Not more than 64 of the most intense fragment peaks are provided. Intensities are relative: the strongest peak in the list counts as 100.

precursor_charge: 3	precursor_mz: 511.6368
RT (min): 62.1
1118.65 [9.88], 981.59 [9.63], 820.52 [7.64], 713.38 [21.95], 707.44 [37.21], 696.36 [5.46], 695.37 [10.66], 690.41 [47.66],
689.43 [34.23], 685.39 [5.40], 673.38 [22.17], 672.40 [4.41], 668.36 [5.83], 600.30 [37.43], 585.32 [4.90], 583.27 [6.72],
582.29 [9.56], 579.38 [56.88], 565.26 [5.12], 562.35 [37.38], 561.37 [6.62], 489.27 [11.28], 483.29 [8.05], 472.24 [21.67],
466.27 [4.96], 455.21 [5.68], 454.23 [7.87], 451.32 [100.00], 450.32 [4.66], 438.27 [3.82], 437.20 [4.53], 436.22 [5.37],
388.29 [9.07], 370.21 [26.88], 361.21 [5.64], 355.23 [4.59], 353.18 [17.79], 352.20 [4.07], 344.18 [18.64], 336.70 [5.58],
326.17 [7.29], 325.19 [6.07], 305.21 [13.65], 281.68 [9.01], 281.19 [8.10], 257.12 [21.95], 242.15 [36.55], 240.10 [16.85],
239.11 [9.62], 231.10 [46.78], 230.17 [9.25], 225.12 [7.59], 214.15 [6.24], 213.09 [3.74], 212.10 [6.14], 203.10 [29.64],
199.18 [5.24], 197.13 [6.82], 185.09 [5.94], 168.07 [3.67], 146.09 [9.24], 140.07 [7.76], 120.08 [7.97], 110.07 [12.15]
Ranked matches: {"TELQQLIQQK(tmtpro)": "99%"}
Molecular formula: C61[13C]7H118N16[15N]2O21 | Calculated mass: 1531.8894 Da | Precursor mass error: -0.6 ppm | Explained intensity: 73% | Bond coverage: 8 of 9 | Protein match: Phosphoinositide 3-kinase regulatory subunit 4 (Pik3r4, P0C0R5) | Residues: 942-951 | Measured neutral mass: 1531.889 Da | Residues the ladder does not order: T1-E2
Annotated peaks:
a(2)+: 203.10
b(2)-H2O+: 213.09
internal LQ-CO: 214.15
b(2)+: 231.10
internal LQ: 242.15
internal QQ: 257.12
y(2)-NH3++: 281.68
cleaved tag: 305.21
b(3)-H2O+: 326.17
b(3)+: 344.18
internal QLI: 355.23
internal LQQ: 370.21
y(1)+: 451.32
b(4)-H2O+: 454.23
b(4)-NH3+: 455.21
b(4)+: 472.24
internal LQQL: 483.29
y(2)-H2O+: 561.37
y(2)-NH3+: 562.35
y(2)+: 579.38
b(5)-H2O+: 582.29
b(5)-NH3+: 583.27
b(5)+: 600.30
a(6)+: 685.39
y(3)-H2O+: 689.43
y(3)-NH3+: 690.41
b(6)-H2O+: 695.37
b(6)-NH3+: 696.36
y(3)+: 707.44
b(6)+: 713.38
y(4)+: 820.52

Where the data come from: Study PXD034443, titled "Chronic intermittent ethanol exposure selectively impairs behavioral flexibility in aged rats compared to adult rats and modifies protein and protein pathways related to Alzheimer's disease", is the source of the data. The sample derives from Rattus norvegicus. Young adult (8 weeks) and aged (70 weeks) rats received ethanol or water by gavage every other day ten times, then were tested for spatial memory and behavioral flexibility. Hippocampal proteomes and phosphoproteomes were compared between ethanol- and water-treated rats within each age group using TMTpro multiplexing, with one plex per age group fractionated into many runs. Conditions of this sample: material: hippocampus; time: young adult (8 weeks old at start); tmt mix: ethanol gavage and water gavage rats; fraction: 22. enzyme=trypsin. Instrument | Q Exactive HF.